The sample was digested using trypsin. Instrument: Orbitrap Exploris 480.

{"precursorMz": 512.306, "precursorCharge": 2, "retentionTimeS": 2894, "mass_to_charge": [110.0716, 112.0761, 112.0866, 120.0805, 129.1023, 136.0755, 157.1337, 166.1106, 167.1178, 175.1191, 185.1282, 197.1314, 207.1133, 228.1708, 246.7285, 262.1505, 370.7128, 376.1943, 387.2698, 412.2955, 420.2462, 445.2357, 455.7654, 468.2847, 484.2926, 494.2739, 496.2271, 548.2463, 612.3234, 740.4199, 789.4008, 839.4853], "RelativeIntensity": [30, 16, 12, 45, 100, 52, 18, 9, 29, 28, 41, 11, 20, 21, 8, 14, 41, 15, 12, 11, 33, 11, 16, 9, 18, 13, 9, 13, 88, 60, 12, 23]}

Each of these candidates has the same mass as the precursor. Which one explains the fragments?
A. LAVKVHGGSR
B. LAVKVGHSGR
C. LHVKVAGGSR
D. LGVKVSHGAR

A

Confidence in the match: firm, 99%
Ion assignments:
110.0716	imm H
112.0866	imm R-NH3
157.1337	a2
167.1178	b2-H2O
175.1191	y1
185.1282	b2
228.1708	VK internal
262.1505	y2
370.7128	y7^2
376.1943	y4
412.2955	b4
420.2462	y8^2
455.7654	y9^2
496.2271	y5-NH3
612.3234	y6
740.4199	y7
839.4853	y8